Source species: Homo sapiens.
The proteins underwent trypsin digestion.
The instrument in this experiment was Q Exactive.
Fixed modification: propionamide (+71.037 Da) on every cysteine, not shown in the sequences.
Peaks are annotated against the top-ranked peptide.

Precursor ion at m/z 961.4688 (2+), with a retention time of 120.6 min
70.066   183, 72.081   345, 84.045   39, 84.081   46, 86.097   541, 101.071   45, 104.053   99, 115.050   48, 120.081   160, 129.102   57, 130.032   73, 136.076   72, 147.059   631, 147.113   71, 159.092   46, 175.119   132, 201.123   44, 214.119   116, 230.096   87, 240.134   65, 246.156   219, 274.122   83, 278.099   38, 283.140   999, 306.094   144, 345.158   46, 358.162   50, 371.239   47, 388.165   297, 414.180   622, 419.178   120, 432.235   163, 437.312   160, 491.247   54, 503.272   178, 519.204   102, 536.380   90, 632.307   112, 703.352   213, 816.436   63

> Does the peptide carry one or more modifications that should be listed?
Yes, the peptide carries carbamylation on the N-terminus.

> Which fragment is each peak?
m/z 175.12: y(1)
m/z 246.16: y(2)
m/z 432.24: y(3)
m/z 503.27: y(4)
m/z 703.35: y(6)
m/z 816.44: y(7)
m/z 115.05: b(1)
m/z 214.12: b(2)
m/z 388.17: b(3)
m/z 519.20: b(4)
m/z 419.18: internal-CML
m/z 72.08: imm V
m/z 84.05: imm E-H2O
m/z 86.10: imm L/I
m/z 104.05: imm M
m/z 159.09: imm W

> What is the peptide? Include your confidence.
1. (+43.01)-AVCMLSNTTAIAEAWAR, probability 85%

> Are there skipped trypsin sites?
No missed sites.

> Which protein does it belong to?
Tubulin alpha-1A chain (TUBA1A, Q71U36), residues 374 to 390; number of other genes with the same peptide: 5.

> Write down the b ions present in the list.
b1, b2, b3 and b4.

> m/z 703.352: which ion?
The ion observed at m/z 703.352 is y(6). It represents the last 6 residues (AEAWAR), charge 1+.